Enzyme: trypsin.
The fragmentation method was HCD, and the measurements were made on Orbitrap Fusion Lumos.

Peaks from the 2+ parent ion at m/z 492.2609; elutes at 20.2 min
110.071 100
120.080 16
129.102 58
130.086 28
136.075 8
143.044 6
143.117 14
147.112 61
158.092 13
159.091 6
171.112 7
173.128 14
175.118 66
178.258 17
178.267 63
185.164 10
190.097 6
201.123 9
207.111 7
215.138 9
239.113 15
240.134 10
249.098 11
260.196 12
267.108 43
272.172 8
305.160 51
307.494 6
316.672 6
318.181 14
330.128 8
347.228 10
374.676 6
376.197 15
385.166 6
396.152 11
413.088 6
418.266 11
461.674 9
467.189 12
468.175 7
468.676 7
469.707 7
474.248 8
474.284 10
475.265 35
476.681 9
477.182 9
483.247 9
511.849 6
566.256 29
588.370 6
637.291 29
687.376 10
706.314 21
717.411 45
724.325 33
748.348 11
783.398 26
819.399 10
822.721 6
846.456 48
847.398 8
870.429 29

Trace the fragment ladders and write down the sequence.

Neutral mass 982.507 Da (precursor m/z 492.2609, 2+).

Start at 19.018 (water plus a proton) and follow the y series from the C-terminus:
y1 147.112: +128.094 = K
y2 260.196: +113.084 = L/I
y3 347.228: +87.032 = S
y4 418.266: +71.038 = A
y6 588.370: +170.104 = perhaps A + V, or G + L/I (order unknown)
y7 717.411: +129.041 = E
y8 846.456: +129.045 = E
Final y -> MH+: 137.06 = H

Here is the b series, read from the N-terminus and starting from a proton (1.007):
b2 267.108: +266.101 = perhaps E + H (order unknown)
b3 396.152: +129.044 = E
b4 467.189: +71.037 = A
b5 566.256: +99.067 = V
b6 637.291: +71.035 = A
b7 724.325: +87.034 = S
Final b -> MH+ less water: 241.18 = perhaps K + L/I (order unknown)

The assignment is HEEAVASLK, and calculation gives its mass as 982.508 Da. Telling L from I takes more than these masses.

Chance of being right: 99%
Annotated peaks:
- y1, 147.11
- y2, 260.20
- y3, 347.23
- y4, 418.27
- y6, 588.37
- y7, 717.41
- y8, 846.46
- b2, 267.11
- b3, 396.15
- b4, 467.19
- b5, 566.26
- b6, 637.29
- b7, 724.33
- y1-H2O, 129.10
- y1-NH3, 130.09
- y4-NH3(2+), 201.12
- b2-H2O, 249.10
- b7-H2O, 706.31
- b8-H2O, 819.40
- a2, 239.11
- int. AV-CO, 143.12
- int. AV, 171.11
- int. EEA, 330.13
- Imm-H, 110.07